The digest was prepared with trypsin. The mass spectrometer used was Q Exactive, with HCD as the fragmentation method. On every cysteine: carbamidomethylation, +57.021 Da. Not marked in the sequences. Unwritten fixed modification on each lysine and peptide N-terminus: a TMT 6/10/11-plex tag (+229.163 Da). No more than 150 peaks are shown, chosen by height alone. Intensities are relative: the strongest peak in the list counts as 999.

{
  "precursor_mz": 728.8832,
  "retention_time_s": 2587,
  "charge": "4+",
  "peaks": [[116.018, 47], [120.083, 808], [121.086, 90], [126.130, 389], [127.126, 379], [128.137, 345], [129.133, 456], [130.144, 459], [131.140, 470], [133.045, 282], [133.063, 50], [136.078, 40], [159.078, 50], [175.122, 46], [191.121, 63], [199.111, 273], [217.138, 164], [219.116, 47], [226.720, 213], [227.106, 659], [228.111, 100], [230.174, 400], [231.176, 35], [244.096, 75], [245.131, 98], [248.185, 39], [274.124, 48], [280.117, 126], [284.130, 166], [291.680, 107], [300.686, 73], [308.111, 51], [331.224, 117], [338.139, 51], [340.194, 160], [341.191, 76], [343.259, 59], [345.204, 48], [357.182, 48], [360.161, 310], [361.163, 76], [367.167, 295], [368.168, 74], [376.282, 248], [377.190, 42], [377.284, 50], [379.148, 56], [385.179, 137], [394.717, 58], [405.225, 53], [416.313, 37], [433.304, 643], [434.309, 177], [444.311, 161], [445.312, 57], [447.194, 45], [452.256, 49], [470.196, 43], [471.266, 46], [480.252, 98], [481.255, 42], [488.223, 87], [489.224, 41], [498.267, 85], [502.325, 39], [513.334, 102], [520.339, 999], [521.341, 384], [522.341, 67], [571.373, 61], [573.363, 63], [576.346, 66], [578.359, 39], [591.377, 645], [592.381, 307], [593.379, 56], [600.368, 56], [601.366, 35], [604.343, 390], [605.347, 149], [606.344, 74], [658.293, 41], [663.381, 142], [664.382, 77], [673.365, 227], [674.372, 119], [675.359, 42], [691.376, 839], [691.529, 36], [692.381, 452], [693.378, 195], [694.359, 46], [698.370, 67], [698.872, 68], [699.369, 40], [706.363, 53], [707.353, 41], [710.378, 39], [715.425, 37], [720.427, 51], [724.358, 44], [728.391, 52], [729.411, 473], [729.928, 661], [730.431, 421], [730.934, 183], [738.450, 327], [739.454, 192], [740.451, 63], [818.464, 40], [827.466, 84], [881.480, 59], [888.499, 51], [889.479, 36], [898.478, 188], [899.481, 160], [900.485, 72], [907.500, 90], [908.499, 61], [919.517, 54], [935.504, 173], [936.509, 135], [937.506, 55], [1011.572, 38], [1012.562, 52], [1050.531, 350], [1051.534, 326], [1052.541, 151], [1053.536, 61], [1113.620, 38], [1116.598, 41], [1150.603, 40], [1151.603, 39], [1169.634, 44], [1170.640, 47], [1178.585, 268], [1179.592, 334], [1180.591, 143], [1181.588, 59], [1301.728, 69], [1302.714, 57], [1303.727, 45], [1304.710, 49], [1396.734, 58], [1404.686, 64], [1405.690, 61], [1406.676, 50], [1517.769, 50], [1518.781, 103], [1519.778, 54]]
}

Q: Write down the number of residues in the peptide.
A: It has 22 residues.

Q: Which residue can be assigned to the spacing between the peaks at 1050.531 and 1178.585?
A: Here the gap is 128.054, a match for glutamine (Q) with its residue mass of 128.059.

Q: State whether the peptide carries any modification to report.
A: No, none.

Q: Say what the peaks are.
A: [(376.282, "y1+ +K"), (433.304, "y2+ +G"), (520.339, "y3+ +S"), (591.377, "y4+ +A"), (738.450, "y5+ +F"), (898.478, "y6+ +C"), (1011.572, "y7+ +L"), (1169.634, "y9+ +GT"), (698.370, "y11++ +PE"), (331.224, "b1+ +T"), (444.311, "b2+ +L"), (604.343, "b3+ +C"), (691.376, "b4+ +S"), (935.504, "b6+ +PF"), (1050.531, "b7+ +D"), (1178.585, "b8+ +Q"), (1404.686, "b10+ +PE"), (1517.769, "b11+ +L"), (502.325, "y3-H2O+"), (573.363, "y4-H2O+"), (720.427, "y5-H2O+"), (673.365, "b4-H2O+"), (416.313, "a2+"), (576.346, "a3+"), (663.381, "a4+"), (907.500, "a6+"), (1150.603, "a8+"), (159.078, "int(GT)"), (191.121, "int(FA-CO)"), (199.111, "int(PE-CO)"), (217.138, "int(PF-CO)"), (219.116, "int(FA)"), (227.106, "int(PE)"), (244.096, "int(DQ)"), (245.131, "int(PF)"), (274.124, "int(LC)"), (280.117, "int(CF-CO)"), (284.130, "int(PEG)"), (308.111, "int(CF)"), (340.194, "int(PEL)"), (360.161, "int(PFD)"), (361.163, "int(LCS)"), (379.148, "int(CFA)"), (385.179, "int(PEGT)"), (447.194, "int(SPFD)"), (470.196, "int(DQPE)"), (488.223, "int(PFDQ)"), (498.267, "int(PEGTL)"), (658.293, "int(PEGTLC)"), (120.083, "immonium F"), (133.045, "immonium C(cam)"), (230.174, "tag ion"), (126.130, "tag reporter"), (127.126, "tag reporter"), (128.137, "tag reporter"), (129.133, "tag reporter"), (130.144, "tag reporter"), (131.140, "tag reporter"), (121.086, "immonium F iso1"), (228.111, "int(PE) iso1"), (231.176, "tag ion iso1"), (341.191, "int(PEL) iso1"), (377.284, "y1+ iso1"), (434.309, "y2+ iso1"), (445.312, "b2+ iso1"), (489.224, "int(PFDQ) iso1"), (521.341, "y3+ iso1"), (522.341, "y3+ iso2"), (592.381, "y4+ iso1"), (593.379, "y4+ iso2"), (605.347, "b3+ iso1"), (606.344, "b3+ iso2"), (664.382, "a4+ iso1"), (674.372, "b4-H2O+ iso1"), (692.381, "b4+ iso1"), (693.378, "b4+ iso2"), (698.872, "y11++ iso1"), (699.369, "y11++ iso2"), (739.454, "y5+ iso1"), (740.451, "y5+ iso2"), (899.481, "y6+ iso1"), (900.485, "y6+ iso2"), (908.499, "a6+ iso1"), (936.509, "b6+ iso1"), (937.506, "b6+ iso2"), (1051.534, "b7+ iso1"), (1052.541, "b7+ iso2"), (1053.536, "b7+ iso3"), (1151.603, "a8+ iso1"), (1170.640, "y9+ iso1"), (1179.592, "b8+ iso1"), (1180.591, "b8+ iso2"), (1181.588, "b8+ iso3"), (1405.690, "b10+ iso1"), (1406.676, "b10+ iso2")]

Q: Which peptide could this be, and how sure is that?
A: TLCSPFDQPELPEGTLCFASGK
Confidence: 99%